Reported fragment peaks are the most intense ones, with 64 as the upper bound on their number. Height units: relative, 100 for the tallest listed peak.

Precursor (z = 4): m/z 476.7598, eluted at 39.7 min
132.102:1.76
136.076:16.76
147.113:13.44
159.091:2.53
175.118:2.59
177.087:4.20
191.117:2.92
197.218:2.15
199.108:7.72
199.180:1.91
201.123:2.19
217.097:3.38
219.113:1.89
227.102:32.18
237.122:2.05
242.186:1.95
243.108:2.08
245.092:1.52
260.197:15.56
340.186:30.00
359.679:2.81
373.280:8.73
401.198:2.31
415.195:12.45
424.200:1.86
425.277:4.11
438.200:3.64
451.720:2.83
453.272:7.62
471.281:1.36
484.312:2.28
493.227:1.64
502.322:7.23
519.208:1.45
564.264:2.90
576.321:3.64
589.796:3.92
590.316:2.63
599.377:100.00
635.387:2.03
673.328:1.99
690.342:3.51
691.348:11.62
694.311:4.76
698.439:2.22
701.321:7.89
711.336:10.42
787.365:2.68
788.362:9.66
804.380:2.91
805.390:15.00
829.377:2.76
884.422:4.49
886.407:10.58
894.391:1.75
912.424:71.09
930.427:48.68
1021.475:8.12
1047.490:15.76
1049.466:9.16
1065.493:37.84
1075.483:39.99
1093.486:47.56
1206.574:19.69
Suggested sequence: AFHHAHQTYLVPEILK, probability 0.99
PTMs: none | Chemical formula: C90H134N24O22 | Share of listed intensity explained: 76% | Protein match: Amidohydrolase-related domain-containing protein (SMACR_09539, A0A8S9A0V4) | Stretches of unproven order: A1-F2
Fragment matches: y5 at 599.38 | b8-H2O at 912.42 | b8 at 930.43 | b9 at 1093.49 | b9-H2O at 1075.48 | a9 at 1065.49 | internal PE at 227.10 | internal PEI at 340.19 | b10 at 1206.57 | immonium Y at 136.08 | y2 at 260.20 | y1 at 147.11 | b7(2+) at 415.20 | y3 at 373.28 | b6 at 701.32 | internal PE-CO at 199.11 | internal PEIL at 453.27 | y4 at 502.32 | a2 at 191.12 | b5 at 564.26 | b7 at 829.38 | y4-H2O at 484.31 | y6 at 698.44 | a6 at 673.33 | y2-H2O at 242.19 | b2 at 219.11 | b4 at 493.23

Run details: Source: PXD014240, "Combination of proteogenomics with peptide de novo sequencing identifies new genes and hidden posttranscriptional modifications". The sample analysed here came from Sordaria macrospora. Conditions of this sample: strain: R19027 (wild type); genotype: wild type; genome: PRJNA391581; material: mycelium; time: 7 days; medium: BMM liquid medium; method: trypsin digestion, pH 8. Protein cleavage by trypsin.